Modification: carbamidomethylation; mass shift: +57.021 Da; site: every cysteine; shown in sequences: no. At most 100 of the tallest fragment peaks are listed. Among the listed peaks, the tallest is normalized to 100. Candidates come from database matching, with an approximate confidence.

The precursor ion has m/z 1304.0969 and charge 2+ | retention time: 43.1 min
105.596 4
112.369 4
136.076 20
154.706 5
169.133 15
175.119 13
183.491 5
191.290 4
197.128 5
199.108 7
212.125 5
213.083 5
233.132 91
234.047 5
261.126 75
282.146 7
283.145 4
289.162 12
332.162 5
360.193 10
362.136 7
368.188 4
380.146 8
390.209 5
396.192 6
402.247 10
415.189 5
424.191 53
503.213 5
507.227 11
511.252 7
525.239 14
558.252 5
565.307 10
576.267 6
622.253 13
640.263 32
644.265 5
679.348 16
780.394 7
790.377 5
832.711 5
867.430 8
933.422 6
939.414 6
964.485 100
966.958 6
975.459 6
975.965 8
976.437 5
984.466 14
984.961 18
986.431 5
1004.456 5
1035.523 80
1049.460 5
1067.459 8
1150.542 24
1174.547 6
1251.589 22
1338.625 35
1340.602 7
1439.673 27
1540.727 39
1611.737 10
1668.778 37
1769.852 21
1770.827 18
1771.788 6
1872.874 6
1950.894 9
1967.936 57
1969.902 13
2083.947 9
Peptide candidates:
  M(ox)IYTDPTTGATTSTDAPSTNYLNR - very high, 99%
Molecular formula: C109H171N29O43S | Error: -0.5 ppm | Matched intensity: 82%
Assignments: 175.119 (y1), 289.162 (y2), 402.247 (y3), 565.307 (y4), 679.348 (y5), 780.394 (y6), 867.430 (y7), 964.485 (y8), 1035.523 (y9), 1150.542 (y10), 1251.589 (y11), 1338.625 (y12), 1439.673 (y13), 1540.727 (y14), 1611.737 (y15), 1668.778 (y16), 1769.852 (y17), 1967.936 (y19), 984.466 (y19^2), 261.126 (b2), 424.191 (b3), 525.239 (b4), 640.263 (b5), 939.414 (b8), 1067.459 (b10), 1950.894 (y19-NH3), 975.459 (y19-H2O^2), 975.965 (y19-NH3^2), 197.128 (b2-CH4SO), 360.193 (b3-CH4SO), 507.227 (b4-H2O), 576.267 (b5-CH4SO), 622.253 (b5-H2O), 1049.460 (b10-H2O), 233.132 (a2), 396.192 (a3), 199.108 (int PT), 362.136 (int YTD-H2O), 380.146 (int YTD), 136.076 (imm Y), 984.961 (y19^2 isotope)

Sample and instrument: Enzyme: trypsin. Fragment spectra were generated by HCD and measured on Q Exactive.